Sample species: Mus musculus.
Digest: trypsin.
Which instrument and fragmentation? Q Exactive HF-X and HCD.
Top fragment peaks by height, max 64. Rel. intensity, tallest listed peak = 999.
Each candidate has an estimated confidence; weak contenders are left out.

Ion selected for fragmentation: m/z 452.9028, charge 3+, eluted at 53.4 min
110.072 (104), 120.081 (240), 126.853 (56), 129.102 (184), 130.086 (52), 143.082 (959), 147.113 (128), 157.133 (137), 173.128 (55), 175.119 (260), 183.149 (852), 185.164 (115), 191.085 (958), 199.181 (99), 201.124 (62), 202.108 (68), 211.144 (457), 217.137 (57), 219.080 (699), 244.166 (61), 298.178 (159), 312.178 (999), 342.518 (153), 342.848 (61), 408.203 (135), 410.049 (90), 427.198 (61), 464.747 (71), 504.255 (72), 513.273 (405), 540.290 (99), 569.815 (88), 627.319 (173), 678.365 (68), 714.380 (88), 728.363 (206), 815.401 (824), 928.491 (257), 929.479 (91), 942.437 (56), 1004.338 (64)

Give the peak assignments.
110.072: Imm-H, 173.128: internal LS-28, 175.119: y1, 183.149: internal LP-28, 191.085: a2, 201.124: internal LS, 211.144: internal LP, 219.080: b2, 298.178: internal PLS, 312.178: y2, 342.518: y9^3, 408.203: y7^2, 464.747: y8^2, 513.273: y9^2, 540.290: y4, 569.815: y10^2, 627.319: y5, 728.363: y6, 815.401: y7, 928.491: y8

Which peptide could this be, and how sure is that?
SMLPLSTSLDHR
Match confidence: secure, 99%